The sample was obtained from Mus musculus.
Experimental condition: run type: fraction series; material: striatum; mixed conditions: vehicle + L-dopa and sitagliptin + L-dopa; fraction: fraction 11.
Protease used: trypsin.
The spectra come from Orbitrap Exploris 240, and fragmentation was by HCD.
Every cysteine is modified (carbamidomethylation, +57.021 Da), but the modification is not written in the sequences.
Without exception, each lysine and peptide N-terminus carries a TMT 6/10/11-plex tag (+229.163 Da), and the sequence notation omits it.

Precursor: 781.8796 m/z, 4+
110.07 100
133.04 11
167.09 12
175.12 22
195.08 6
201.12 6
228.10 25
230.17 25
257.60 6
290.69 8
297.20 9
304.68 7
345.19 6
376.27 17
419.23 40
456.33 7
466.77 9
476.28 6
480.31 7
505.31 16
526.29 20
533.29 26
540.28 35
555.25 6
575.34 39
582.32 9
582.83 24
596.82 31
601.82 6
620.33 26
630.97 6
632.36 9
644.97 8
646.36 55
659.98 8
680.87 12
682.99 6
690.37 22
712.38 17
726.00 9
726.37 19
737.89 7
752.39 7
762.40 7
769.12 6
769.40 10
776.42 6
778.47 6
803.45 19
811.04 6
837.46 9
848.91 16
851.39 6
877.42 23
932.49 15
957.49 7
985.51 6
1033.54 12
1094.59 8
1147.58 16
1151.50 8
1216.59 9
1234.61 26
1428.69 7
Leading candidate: MKNSCIVCNMGHSNTEIDVTSLR, very strong
Mods: only the fixed ones; Explained intensity: 56%; Backbone bonds with an ion: 15 of 22; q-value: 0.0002; Species: Mus musculus; Measured neutral mass: 3123.489 Da; Residues whose order the peaks leave open: M1-C5, N9-M10, T20-L22
Annotated peaks:
mz,ion
110.07,imm(H)
133.04,imm(C(cam))
167.09,internal-GH-28
175.12,y(1)
195.08,internal-GH
201.12,internal-VT
230.17,cleaved tag
476.28,y(4)
540.28,b(5)^2
575.34,y(5)
596.82,b(6)^2
630.97,b(12)^3
646.36,b(7)^2
659.98,b(13)^3
690.37,y(6)
726.37,b(8)^2
803.45,y(7)
848.91,b(10)^2
877.42,b(11)^2
932.49,y(8)
1033.54,y(9)
1147.58,y(10)
1216.59,y(11)-18
1234.61,y(11)
1428.69,y(13)